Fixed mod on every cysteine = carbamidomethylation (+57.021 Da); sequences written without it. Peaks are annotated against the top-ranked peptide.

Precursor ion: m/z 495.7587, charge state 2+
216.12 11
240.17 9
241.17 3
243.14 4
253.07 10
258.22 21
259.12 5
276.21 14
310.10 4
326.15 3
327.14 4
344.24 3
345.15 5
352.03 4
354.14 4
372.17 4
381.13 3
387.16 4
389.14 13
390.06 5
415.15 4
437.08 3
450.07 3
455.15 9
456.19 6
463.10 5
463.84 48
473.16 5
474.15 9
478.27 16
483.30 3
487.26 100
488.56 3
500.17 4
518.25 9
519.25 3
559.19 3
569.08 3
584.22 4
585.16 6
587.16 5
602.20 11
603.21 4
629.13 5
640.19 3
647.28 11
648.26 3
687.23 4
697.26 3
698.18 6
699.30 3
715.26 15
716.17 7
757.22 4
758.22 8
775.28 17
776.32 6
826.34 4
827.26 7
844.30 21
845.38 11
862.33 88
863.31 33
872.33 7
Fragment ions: {"y2 +EK": 276.21, "y3 +L": 389.14, "y4 +E": 518.25, "y5 +E": 647.28, "y6 +Q": 775.28, "y7 +S": 862.33, "b2 +KS": 216.12, "b3 +Q": 344.24, "b4 +E": 473.16, "b5 +E": 602.20, "b6 +L": 715.26, "b7 +E": 844.30, "y3-NH3": 372.17, "y4-H2O": 500.17, "y6-H2O": 757.22, "b3-H2O": 326.15, "b3-NH3": 327.14, "b4-H2O": 455.15, "b5-H2O": 584.22, "b5-NH3": 585.16, "b6-H2O": 697.26, "b6-NH3": 698.18, "b7-H2O": 826.34, "b7-NH3": 827.26, "y3 iso1": 390.06, "y4 iso1": 519.25, "b5 iso1": 603.21, "y5 iso1": 648.26, "b6-NH3 iso1": 699.30, "b6 iso1": 716.17, "y6 iso1": 776.32, "b7 iso1": 845.38, "y7 iso1": 863.31}
Likeliest peptide: KSQEELEK (almost certain)
Error: -0.1 ppm
Explained intensity: 52%
Cleavages seen: 7 of 7
From protein: Uncharacterized lipoprotein YjhA (yjhA, O34725)
Measured neutral mass: 989.503 Da

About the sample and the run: Biological source: Bacillus subtilis subsp. subtilis NCIB 3610 = ATCC 6051 = DSM 10. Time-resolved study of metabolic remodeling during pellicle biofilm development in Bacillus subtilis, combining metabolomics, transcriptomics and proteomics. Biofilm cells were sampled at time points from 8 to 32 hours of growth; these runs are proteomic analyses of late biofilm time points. The sample: strain: NCIB 3610; material: pellicle biofilm cells; time: 32 h. Proteolysis: trypsin. Method used for fragmentation: HCD. Expect fragment mass errors of up to 0.5 m/z.